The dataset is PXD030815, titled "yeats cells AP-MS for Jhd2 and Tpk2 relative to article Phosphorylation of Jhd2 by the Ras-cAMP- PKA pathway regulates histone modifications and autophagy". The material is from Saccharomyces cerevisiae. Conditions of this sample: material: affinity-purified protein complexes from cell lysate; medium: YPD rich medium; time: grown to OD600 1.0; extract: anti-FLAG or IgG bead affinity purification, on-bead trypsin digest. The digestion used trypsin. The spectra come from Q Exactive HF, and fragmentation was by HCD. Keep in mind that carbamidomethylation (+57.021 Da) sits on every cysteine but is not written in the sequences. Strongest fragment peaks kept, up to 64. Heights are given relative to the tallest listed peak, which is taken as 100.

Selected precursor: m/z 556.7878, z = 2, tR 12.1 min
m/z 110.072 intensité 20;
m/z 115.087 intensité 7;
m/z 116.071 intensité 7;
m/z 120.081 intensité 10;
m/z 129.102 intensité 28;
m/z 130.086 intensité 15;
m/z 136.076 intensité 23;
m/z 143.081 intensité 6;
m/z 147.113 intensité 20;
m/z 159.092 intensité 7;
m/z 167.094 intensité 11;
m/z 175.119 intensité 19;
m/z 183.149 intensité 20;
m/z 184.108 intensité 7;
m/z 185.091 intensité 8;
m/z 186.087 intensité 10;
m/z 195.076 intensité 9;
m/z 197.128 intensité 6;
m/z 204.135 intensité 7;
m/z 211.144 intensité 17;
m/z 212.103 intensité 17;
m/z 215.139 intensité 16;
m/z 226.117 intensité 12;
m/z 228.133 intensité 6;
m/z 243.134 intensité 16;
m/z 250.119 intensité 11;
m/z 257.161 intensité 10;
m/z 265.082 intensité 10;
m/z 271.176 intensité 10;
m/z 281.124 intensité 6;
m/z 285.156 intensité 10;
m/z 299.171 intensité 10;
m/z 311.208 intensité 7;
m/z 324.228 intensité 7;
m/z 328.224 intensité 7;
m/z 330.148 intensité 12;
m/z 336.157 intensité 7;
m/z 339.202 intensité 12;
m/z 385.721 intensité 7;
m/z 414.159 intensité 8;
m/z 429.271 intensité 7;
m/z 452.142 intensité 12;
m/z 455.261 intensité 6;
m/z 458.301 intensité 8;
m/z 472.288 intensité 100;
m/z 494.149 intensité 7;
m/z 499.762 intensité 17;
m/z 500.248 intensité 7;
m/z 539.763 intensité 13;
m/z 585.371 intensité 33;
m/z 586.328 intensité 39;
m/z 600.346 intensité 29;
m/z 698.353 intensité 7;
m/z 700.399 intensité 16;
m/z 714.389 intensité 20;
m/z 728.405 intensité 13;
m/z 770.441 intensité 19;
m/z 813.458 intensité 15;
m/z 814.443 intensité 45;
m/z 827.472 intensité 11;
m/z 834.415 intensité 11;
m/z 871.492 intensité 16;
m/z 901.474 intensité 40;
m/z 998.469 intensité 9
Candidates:
1) NPSNDIPLSR (0.99)
Theoretical neutral mass: 1111.5622 Da; Precursor mass error: -1.0 ppm; Matched intensity: 34%; Bonds covered: 7 of 9; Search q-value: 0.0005; Measured neutral mass: 1111.561 Da; Cleavage: one end was not made by the enzyme; Stretches of unproven order: P7-S9
Fragment annotation:
m/z 175.119: y1+
m/z 184.108: a2+
m/z 195.076: b2-NH3+
m/z 212.103: b2+
m/z 281.124: b3-H2O+
m/z 324.228: int IPL
m/z 414.159: int PSND
m/z 455.261: y4-NH3+
m/z 472.288: y4+
m/z 499.762: y9++
m/z 585.371: y5+
m/z 700.399: y6+
m/z 814.443: y7+
m/z 901.474: y8+